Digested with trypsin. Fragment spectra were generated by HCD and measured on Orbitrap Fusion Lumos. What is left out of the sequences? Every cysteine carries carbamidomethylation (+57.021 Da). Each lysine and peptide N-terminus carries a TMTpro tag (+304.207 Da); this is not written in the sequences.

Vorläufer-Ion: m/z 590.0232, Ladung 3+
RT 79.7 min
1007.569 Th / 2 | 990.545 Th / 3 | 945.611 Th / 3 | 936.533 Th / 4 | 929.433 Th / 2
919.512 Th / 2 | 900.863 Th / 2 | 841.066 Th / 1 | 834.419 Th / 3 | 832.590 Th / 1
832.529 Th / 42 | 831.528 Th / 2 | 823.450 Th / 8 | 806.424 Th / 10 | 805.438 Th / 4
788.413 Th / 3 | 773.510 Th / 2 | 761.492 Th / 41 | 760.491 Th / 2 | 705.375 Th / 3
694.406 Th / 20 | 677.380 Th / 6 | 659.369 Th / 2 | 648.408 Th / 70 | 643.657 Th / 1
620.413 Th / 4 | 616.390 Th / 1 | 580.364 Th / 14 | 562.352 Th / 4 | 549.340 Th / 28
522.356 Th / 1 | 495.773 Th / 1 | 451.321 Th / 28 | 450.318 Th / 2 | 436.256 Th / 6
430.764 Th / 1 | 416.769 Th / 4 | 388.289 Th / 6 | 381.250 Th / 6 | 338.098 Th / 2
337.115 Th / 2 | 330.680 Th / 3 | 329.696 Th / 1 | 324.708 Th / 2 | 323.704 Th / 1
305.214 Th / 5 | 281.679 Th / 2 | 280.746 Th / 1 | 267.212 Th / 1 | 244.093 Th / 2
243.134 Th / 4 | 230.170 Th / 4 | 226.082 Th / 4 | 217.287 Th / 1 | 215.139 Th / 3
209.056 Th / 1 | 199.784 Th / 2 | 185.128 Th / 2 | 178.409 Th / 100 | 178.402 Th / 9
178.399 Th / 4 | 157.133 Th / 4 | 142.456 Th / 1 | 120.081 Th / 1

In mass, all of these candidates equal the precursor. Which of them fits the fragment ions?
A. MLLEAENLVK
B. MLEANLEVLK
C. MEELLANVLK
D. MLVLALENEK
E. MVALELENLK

It is D, MLVLALENEK. Matches (b and y ions) = 3 for A, 3 for B, 2 for C, 12 for D and 2 for E.

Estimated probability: 99%
Annotation: 157.133: int(LA-28) | 185.128: int(LA) | 215.139: int(LE-28) | 226.082: int(EN-18) | 243.134: int(LE) | 244.093: int(EN) | 281.679: y2-18(2+) | 305.214: whole tag | 436.256: b1 | 451.321: y1 | 495.773: y6-17(2+) | 549.340: b2 | 562.352: y2-18 | 580.364: y2 | 620.413: a3 | 648.408: b3 | 677.380: y3-17 | 694.406: y3 | 761.492: b4 | 805.438: y4-18 | 806.424: y4-17 | 823.450: y4 | 832.529: b5 | 919.512: y5-17 | 936.533: y5 | 945.611: b6 | 990.545: y6-17 | 1007.569: y6